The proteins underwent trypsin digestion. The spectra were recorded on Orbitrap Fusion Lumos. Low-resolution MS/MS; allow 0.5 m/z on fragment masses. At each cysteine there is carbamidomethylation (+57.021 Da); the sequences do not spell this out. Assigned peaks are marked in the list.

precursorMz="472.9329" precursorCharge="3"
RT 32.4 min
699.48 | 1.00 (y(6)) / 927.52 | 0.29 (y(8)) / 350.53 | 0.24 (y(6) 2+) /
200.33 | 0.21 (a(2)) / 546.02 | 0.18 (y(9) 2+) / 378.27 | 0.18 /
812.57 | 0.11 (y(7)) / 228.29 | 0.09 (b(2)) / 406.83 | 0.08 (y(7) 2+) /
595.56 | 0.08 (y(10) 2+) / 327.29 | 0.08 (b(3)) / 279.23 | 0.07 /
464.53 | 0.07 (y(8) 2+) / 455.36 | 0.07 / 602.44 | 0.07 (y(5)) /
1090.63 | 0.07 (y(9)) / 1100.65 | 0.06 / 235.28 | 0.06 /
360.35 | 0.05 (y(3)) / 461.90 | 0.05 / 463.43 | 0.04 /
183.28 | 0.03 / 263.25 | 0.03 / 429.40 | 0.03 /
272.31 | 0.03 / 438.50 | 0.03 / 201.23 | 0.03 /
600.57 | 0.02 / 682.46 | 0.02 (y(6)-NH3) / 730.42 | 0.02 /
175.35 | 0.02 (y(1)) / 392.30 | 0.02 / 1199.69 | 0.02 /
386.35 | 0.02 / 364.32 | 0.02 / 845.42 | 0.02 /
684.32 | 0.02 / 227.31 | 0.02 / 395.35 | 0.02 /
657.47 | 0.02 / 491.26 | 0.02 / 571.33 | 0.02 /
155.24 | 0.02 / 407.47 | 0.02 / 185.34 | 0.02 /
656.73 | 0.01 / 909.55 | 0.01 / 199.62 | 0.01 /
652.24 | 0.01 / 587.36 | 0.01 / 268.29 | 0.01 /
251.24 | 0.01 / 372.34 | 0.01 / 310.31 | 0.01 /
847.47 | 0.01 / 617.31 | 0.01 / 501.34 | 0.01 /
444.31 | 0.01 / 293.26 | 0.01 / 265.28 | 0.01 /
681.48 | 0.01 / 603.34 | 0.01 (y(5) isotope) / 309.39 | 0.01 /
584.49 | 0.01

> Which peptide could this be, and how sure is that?
NLVYDIPEIGKR, confident, 99%

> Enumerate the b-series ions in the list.
b2 and b3.

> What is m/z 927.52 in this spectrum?
You are looking at y(8) at m/z 927.52, which corresponds to the last 8 residues (DIPEIGKR), charge 1+.